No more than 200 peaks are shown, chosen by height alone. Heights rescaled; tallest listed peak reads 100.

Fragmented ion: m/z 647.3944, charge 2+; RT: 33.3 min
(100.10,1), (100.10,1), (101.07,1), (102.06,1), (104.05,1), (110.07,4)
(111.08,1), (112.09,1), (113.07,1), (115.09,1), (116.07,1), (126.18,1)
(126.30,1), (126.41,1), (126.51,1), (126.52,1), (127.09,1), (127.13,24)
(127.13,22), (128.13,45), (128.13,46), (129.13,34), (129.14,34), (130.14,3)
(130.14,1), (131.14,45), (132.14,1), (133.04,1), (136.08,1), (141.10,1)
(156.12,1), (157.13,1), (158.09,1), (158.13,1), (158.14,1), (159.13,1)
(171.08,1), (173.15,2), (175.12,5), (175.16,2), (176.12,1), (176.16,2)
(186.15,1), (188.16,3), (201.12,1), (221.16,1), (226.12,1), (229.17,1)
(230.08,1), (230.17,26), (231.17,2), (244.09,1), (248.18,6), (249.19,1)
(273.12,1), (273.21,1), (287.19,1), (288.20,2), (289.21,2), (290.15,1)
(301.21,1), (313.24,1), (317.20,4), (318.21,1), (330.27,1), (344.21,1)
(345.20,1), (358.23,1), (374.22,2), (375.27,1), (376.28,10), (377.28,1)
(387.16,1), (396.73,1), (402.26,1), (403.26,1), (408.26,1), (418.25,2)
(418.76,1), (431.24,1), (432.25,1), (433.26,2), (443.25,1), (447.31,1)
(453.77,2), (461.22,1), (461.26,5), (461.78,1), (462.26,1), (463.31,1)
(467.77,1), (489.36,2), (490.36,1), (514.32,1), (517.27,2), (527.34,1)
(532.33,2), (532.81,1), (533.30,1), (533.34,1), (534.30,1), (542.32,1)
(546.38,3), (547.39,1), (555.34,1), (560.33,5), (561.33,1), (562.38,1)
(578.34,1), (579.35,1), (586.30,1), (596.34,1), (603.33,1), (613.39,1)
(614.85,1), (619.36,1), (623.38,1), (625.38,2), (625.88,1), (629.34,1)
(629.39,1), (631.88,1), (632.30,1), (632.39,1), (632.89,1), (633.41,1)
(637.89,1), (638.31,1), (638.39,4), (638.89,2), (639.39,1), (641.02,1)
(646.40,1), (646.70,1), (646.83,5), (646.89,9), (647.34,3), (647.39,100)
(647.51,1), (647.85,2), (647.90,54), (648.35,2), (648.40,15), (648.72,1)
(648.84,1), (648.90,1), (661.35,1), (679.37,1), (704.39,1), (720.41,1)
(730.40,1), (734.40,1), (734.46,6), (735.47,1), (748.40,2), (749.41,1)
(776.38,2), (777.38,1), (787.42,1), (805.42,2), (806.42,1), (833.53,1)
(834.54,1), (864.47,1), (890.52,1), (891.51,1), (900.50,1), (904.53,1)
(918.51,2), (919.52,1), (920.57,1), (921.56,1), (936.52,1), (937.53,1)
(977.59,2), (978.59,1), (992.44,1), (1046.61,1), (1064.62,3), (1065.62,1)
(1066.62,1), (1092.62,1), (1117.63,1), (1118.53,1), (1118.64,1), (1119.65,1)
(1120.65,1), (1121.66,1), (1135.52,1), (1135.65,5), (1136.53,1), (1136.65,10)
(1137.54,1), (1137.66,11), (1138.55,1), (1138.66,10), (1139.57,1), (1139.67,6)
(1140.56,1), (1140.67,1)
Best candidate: [TMT6plex]-SGSVSTGLK[TMT6plex] - 99%
Chemical formula: C50[13C]8H102N12[15N]2O18; Calculated monoisotopic mass: 1292.7706 Da; Precursor error: +2.8 ppm; Share of listed intensity explained: 77%; Backbone bonds with an ion: 7 of 8; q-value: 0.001; Neutral mass: 1292.774 Da; Peptide ends: one end was not made by the enzyme; Residues whose order the peaks leave open: S5-T6
Assigned peaks: 376.28 [y(1)]; 489.36 [y(2)]; 546.38 [y(3)]; 734.46 [y(5)]; 833.53 [y(6)]; 977.59 [y(8)]; 317.20 [b(1)]; 374.22 [b(2)]; 461.26 [b(3)]; 560.33 [b(4)]; 748.40 [b(6)]; 805.42 [b(7)]; 918.51 [b(8)]; 408.26 [y(6)-H2O^2]; 443.25 [b(3)-H2O]; 542.32 [b(4)-H2O]; 629.34 [b(5)-H2O]; 730.40 [b(6)-H2O]; 787.42 [b(7)-H2O]; 900.50 [b(8)-H2O]; 289.21 [a(1)]; 433.26 [a(3)]; 532.33 [a(4)]; 720.41 [a(6)]; 890.52 [a(8)]; 638.39 [precursor-H2O^2]; 647.39 [precursor^2]; 230.17 [whole tag]; 127.13 [tag reporter]; 127.13 [tag reporter]; 128.13 [tag reporter]; 128.13 [tag reporter]; 129.13 [tag reporter]; 129.14 [tag reporter]; 130.14 [tag reporter]; 130.14 [tag reporter]; 131.14 [tag reporter]; 132.14 [tag reporter+i]; 231.17 [whole tag+i]; 318.21 [b(1)+i]; 377.28 [y(1)+i]; 462.26 [b(3)+i]; 490.36 [y(2)+i]; 533.34 [a(4)+i]; 547.39 [y(3)+i]; 561.33 [b(4)+i]; 638.89 [precursor-H2O^2+i]; 639.39 [precursor-H2O^2+2i]; 647.90 [precursor^2+i]; 648.40 [precursor^2+2i]; 648.90 [precursor^2+3i]; 735.47 [y(5)+i]; 749.41 [b(6)+i]; 806.42 [b(7)+i]; 834.54 [y(6)+i]; 919.52 [b(8)+i]; 978.59 [y(8)+i]

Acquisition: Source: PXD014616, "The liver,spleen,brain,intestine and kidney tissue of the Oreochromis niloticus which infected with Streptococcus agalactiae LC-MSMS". The sample originates from Oreochromis niloticus niloticus. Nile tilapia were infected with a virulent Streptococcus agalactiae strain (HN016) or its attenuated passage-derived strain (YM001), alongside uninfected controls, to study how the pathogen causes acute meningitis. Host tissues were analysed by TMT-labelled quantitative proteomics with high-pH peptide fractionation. For digestion, trypsin was used. The mass spectrometer used was Q Exactive, with HCD as the fragmentation method.